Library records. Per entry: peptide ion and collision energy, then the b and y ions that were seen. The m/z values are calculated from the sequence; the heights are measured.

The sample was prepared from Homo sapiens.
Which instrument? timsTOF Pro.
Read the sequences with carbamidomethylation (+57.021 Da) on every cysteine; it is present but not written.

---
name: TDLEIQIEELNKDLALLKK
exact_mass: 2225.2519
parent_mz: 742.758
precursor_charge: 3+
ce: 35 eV
masses: [330.166, 572.293, 685.497, 707.419, 800.524, 949.054, 1005.596, 1413.831]
heights: [47, 33, 36, 53, 33, 36, 100, 15]
ann: ["b3", "b5", "y6", "y12++", "y7", "y16++", "y17++", "y12"]

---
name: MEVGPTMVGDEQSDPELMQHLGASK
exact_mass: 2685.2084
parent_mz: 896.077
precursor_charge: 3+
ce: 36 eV
masses: [261.090, 360.159, 362.203, 417.180, 605.816, 612.346, 615.281, 663.330, 740.405, 746.321, 770.875, 835.396, 845.390, 871.445, 892.910, 902.411, 921.420, 970.955, 984.530, 1036.475, 1113.572, 1135.525, 1164.036, 1210.625, 1213.570, 1325.652]
heights: [100, 45, 66, 39, 45, 59, 31, 40, 19, 22, 49, 36, 32, 45, 38, 19, 24, 75, 22, 32, 8, 35, 41, 16, 34, 22]
ann: ["b2", "b3", "y4", "b4", "y11++", "y6", "b6", "y12++", "y7", "b7", "y14++", "y15++", "b8", "y8", "y16++", "b9", "y17++", "y18++", "y9", "y19++", "y10", "y21++", "y22++", "y11", "y23++", "y12"]

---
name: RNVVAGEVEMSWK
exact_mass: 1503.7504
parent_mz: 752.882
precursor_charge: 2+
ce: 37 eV
masses: [333.192, 420.224, 551.265, 680.307, 726.389, 825.458, 954.500, 965.440, 1036.477, 1085.541, 1172.573]
heights: [32, 64, 100, 20, 64, 25, 38, 36, 53, 55, 34]
ann: ["y2", "y3", "y4", "y5", "b7", "b8", "b9", "y8", "y9", "b10", "b11"]

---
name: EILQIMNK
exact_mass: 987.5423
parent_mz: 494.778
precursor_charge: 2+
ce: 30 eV
masses: [243.134, 261.156, 392.196, 505.280, 633.339, 728.401, 746.423, 859.507]
heights: [58, 70, 36, 56, 100, 46, 40, 80]
ann: ["b2", "y2", "y3", "y4", "y5", "b6", "y6", "y7"]

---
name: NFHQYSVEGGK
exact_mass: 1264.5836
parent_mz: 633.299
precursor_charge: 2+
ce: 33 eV
masses: [261.156, 262.119, 390.198, 399.178, 489.267, 527.236, 576.299, 690.299, 739.362, 777.331, 867.421, 876.400, 1004.480, 1005.442, 1062.464]
heights: [43, 27, 28, 34, 41, 27, 63, 64, 100, 21, 68, 15, 20, 9, 15]
ann: ["y3", "b2", "y4", "b3", "y5", "b4", "y6", "b5", "y7", "b6", "y8", "b7", "y9", "b8", "b9"]